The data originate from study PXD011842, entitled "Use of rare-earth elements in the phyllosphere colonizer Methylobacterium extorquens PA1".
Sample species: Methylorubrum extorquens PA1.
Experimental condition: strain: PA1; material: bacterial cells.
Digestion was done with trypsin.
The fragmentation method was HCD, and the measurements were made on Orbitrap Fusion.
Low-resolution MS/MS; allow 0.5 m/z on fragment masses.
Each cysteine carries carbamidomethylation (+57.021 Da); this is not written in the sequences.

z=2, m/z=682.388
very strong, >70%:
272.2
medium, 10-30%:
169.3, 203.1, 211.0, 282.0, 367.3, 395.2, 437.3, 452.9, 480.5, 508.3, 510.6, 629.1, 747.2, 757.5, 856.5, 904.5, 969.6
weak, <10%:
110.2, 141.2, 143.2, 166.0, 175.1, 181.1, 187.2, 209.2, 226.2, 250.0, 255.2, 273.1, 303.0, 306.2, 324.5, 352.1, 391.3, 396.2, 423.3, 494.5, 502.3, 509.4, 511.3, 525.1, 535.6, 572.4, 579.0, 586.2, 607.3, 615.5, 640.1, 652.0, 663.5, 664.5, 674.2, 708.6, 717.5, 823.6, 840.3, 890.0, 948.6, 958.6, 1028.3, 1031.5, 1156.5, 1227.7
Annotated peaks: {"175.1": "y(1) +R", "272.2": "y(2) +P", "572.4": "y(5) +AND", "629.1": "y(6) +G", "757.5": "y(7) +Q", "856.5": "y(8) +V", "969.6": "y(9) +I", "169.3": "b(2) +AP", "282.0": "b(3) +L", "395.2": "b(4) +L", "508.3": "b(5) +I", "607.3": "b(6) +V", "255.2": "y(2)-17", "717.5": "b(7)-18", "141.2": "a(2)", "367.3": "a(4)", "480.5": "a(5)"}
Proposed peptide: APLLIVQGANDPR - 0.99
Mods: none
Molecular formula: C60H102N18O18
Theoretical neutral mass: 1362.7619 Da
Explained intensity: 48%
Measured neutral mass: 1362.761 Da